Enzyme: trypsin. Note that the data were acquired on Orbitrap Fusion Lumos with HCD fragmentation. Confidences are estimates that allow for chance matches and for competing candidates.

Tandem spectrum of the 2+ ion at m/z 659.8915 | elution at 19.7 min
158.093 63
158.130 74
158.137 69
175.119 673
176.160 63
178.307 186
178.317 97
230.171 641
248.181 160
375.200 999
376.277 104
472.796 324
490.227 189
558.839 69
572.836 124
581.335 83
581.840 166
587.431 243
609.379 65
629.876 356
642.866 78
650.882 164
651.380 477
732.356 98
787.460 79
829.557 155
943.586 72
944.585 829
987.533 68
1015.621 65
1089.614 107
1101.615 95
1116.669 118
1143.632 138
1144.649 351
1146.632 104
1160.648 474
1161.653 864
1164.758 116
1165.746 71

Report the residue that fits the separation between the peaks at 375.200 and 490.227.
The spacing comes out at 115.027. That corresponds to aspartate (D), residue mass 115.027.

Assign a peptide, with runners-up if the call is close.
(tmt)-K(tmt)LEDAER (confidence 98%)

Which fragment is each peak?
y(1)-NH3	158.09
y(1)	175.12
whole tag	230.17
y(3)	375.20
b(4) 2+	472.80
y(4)	490.23
b(6) 2+	572.84
b(1)	587.43
p-H2O 2+	650.88
p-NH3 2+	651.38
y(6)	732.36
b(3)	829.56
b(4)	944.59
b(5)	1015.62

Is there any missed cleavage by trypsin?
Yes, 1: after K1.

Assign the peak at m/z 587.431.
For m/z 587.431, the assignment is b(1): the first residue (K), charge 1+.

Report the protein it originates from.
ABC transporter G family member 41 (ABCG41, Q7PC83), residues 65 to 71 (shared; other genes: 7).